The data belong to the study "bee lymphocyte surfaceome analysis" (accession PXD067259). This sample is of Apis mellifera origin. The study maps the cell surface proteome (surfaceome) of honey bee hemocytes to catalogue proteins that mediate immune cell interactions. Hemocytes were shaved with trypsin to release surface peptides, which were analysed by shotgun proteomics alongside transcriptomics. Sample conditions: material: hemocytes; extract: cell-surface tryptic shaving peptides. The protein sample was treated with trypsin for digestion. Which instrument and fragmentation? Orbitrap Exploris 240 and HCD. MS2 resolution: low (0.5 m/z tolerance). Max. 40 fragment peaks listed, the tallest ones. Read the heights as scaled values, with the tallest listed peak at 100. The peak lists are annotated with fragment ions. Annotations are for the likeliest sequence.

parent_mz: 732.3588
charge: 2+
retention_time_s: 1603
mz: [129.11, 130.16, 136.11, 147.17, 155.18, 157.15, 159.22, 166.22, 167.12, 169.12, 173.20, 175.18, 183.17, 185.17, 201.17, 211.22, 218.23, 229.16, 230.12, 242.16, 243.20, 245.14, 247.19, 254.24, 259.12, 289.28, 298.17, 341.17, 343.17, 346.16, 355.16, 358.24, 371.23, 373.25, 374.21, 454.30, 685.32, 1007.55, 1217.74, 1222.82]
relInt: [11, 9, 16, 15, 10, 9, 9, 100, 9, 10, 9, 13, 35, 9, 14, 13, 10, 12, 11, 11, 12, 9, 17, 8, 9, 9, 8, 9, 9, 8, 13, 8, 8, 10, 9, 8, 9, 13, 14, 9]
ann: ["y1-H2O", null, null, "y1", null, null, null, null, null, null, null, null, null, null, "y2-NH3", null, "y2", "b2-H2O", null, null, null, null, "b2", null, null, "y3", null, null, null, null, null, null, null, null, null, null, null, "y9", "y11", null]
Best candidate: VM[Oxidation]PLSEEEMIAAK
Est. probability: 90%
Also possible: none
Modified residues: oxidation on M2
Formula: C62H106N14O22S2
Precursor mass error: -1.2 ppm
Intensity explained: 22%
Backbone bonds with an ion: 5 of 12
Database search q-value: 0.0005
Source protein: NADH dehydrogenase [ubiquinone] 1 beta subcomplex subunit 7 (LOC724827, A0A7M7G7M5)
Protein positions: 36-48
Protein's organism: Apis mellifera
Observed mass: 1462.703 Da
Order taken from the database: V1-M2, P3-L4, S5-I10